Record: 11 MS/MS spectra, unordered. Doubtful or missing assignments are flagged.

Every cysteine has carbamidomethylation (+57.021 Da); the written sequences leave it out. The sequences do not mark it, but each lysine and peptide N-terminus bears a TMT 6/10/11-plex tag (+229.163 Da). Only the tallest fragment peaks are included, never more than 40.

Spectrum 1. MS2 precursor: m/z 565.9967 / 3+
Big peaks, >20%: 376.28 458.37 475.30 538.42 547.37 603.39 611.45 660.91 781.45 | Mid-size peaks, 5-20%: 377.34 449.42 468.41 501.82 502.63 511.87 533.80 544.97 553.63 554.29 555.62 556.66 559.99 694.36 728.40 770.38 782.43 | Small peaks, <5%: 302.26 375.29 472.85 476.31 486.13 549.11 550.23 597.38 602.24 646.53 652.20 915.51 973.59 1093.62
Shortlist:
1. HIDVSPGSAQVK: 0.99
Assigned peaks:
376.28,y1
475.30,y2
603.39,y3
302.26,y3(2+)
915.51,y7
458.37,y7(2+)
501.82,y8(2+)
694.36,b4
781.45,b5
468.41,b7(2+)
511.87,b8(2+)
1093.62,b9
547.37,b9(2+)
611.45,b10(2+)
660.91,b11(2+)
449.42,y7-H2O(2+)
538.42,b9-H2O(2+)
559.99,prec-H2O(3+)
377.34,y1 iso1
476.31,y2 iso1
782.43,b5 iso1

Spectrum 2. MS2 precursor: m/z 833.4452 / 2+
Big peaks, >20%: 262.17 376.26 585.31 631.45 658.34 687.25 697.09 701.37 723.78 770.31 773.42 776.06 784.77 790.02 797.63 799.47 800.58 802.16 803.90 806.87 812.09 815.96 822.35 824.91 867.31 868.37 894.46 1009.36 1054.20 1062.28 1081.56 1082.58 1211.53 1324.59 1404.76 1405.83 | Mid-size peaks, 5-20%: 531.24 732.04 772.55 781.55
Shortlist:
1. ILETLPTEYDSR: 0.35
Assigned peaks:
262.17,y2
770.31,y6
867.31,y7
1081.56,y9
585.31,b3
799.47,b5
1404.76,b10
781.55,b5-H2O
658.34,a4

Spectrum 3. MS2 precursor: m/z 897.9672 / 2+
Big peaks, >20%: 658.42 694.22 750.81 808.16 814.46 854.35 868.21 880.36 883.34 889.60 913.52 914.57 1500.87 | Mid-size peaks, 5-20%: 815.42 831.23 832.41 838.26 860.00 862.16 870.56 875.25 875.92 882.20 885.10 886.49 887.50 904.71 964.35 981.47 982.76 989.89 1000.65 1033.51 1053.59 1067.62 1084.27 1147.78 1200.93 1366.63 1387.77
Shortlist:
1. TVDIGVVSAEDALNY: 0.90
Assigned peaks:
882.20,y8
981.47,y9
658.42,b4
814.46,b6
913.52,b7
1000.65,b8
964.35,y9-NH3
1053.59,b9-H2O
815.42,b6 iso1
914.57,b7 iso1

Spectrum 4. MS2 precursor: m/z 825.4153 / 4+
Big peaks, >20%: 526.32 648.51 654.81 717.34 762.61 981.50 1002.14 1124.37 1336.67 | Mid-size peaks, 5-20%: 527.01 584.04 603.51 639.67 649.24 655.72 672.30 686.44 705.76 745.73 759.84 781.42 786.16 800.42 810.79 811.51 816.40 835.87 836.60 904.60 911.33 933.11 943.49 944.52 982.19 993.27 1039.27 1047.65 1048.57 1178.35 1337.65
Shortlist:
1. EFPNPEMFDPGHFLDEN(deam)GNFKK via the M+1 peak: 0.75
Assigned peaks:
526.32,y5(2+)
584.04,y6(2+)
648.51,y7(2+)
762.61,y9(2+)
904.60,y11(2+)
933.11,y12(2+)
981.50,y13(2+)
654.81,y13(3+)
1039.27,y14(2+)
1178.35,y16(2+)
717.34,b4
943.49,b6
1336.67,b9
944.52,b14(2+)
1002.14,b15(2+)
1124.37,b17(2+)
603.51,b3 or y11(3+)
1337.65,b9 iso1

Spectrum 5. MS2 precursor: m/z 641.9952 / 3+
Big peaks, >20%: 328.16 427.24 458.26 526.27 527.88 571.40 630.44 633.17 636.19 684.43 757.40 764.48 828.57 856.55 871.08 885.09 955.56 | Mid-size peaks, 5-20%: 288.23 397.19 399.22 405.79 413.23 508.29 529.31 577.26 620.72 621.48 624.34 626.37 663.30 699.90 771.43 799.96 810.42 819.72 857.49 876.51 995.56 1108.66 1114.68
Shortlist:
1. ELVLSNNDFHEAGIH: 0.99
Assigned peaks:
397.19,y4
526.27,y5
663.30,y6
810.42,y7
405.79,y7(2+)
577.26,y10(2+)
620.72,y11(2+)
571.40,b3
684.43,b4
771.43,b5
1114.68,b8
699.90,b10(2+)
764.48,b11(2+)
799.96,b12(2+)
828.57,b13(2+)
885.09,b14(2+)
508.29,y5-H2O
636.19,prec-H2O(3+)

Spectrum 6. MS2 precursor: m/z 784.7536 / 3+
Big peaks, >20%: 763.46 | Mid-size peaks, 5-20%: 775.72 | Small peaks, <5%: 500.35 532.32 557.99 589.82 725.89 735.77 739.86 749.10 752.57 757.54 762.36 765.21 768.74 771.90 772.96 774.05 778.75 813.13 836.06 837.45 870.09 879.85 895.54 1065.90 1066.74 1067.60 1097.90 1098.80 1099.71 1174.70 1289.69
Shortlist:
1. GITNTLSEEDREALM(ox)AK: 0.65
Assigned peaks:
532.32,y7(2+)
1289.69,b10

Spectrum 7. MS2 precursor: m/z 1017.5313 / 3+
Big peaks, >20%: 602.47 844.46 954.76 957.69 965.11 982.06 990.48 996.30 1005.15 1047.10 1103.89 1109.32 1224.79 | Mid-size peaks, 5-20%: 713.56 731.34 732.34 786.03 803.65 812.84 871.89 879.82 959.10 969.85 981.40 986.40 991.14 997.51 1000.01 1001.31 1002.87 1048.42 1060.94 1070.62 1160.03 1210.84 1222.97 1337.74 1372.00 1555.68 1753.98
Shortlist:
1. SSYATCVLVSEEDTHAIIIEPEK via the M+1 peak: 0.99
Assigned peaks:
602.47,y3
731.34,y4
844.46,y5
957.69,y6
1070.62,y7
812.84,y12(2+)
1210.84,b9
1555.68,b12
954.76,b15(2+)
990.48,b16(2+)
1047.10,b17(2+)
1103.89,b18(2+)
1160.03,b19(2+)
1224.79,b20(2+)
1337.74,b22(2+)
713.56,y4-H2O
803.65,y12-H2O(2+)
1753.98,b14-H2O

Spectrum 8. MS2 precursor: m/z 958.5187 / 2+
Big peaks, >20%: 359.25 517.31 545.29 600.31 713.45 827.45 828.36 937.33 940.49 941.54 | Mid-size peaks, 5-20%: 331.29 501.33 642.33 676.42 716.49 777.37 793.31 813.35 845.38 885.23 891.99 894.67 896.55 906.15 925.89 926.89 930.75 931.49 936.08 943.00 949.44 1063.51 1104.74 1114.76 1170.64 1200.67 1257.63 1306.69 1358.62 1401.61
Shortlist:
1. TALGSGQDAAVALLEDR: 0.30
Assigned peaks:
1257.63,y12
1401.61,y14
793.31,y16(2+)
331.29,b1
940.49,y9-NH3
642.33,b5-NH3
827.45,b7-NH3
941.54,b8-H2O
931.49,a8
949.44,prec-H2O(2+)

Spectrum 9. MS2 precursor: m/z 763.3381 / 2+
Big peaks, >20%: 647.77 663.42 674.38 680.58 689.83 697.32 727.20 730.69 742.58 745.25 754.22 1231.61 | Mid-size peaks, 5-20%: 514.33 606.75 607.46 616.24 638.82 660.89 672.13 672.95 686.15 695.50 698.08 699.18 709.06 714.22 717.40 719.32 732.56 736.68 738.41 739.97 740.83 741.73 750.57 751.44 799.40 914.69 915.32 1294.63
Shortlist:
1. TPEELDDSDFE: 0.70
Assigned peaks:
727.20,y6
686.15,b4
799.40,b5
1231.61,b9
754.22,prec-H2O(2+)

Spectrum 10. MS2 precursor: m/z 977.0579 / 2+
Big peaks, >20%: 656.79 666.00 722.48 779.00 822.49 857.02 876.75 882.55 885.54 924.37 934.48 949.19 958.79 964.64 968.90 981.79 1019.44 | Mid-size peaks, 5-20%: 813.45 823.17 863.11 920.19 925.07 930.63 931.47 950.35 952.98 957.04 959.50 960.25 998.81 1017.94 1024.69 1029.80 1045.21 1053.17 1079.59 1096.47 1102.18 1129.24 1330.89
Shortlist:
1. DLVVLLFETALLSSGF: 0.75
Assigned peaks:
924.37,y9
882.55,b6
1029.80,b7
1330.89,b10
968.90,prec-NH3(2+)

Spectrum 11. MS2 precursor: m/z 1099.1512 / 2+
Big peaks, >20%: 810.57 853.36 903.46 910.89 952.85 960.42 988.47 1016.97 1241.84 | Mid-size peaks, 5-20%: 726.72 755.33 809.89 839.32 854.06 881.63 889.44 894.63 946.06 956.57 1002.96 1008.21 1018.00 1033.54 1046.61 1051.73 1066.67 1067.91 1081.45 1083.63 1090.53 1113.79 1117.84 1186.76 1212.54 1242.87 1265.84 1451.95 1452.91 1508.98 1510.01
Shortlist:
1. VGAELGKQPLGPVDVLF: 0.99
Assigned peaks:
956.57,y9
1113.79,b7
1241.84,b8
1451.95,b10
726.72,b10(2+)
1508.98,b11
910.89,b14(2+)
960.42,b15(2+)
1016.97,b16(2+)
1066.67,y10-H2O
1090.53,prec-H2O(2+)
1242.87,b8 iso1
1452.91,b10 iso1
1510.01,b11 iso1

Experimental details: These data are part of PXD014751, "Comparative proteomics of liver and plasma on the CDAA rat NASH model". Species: Rattus norvegicus. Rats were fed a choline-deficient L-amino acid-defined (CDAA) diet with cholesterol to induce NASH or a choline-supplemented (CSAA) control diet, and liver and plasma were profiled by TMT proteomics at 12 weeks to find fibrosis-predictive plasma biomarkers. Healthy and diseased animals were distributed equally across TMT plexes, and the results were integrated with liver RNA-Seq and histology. Recorded for this sample: strain: Han Wistar (RjHan:WI); time: 12 weeks on diet; diet: CDAA and CSAA animals mixed in one TMT plex. Digest: trypsin. Instrument and fragmentation method: Orbitrap Fusion Lumos, CID. Fragment m/z values are accurate only to about 0.5.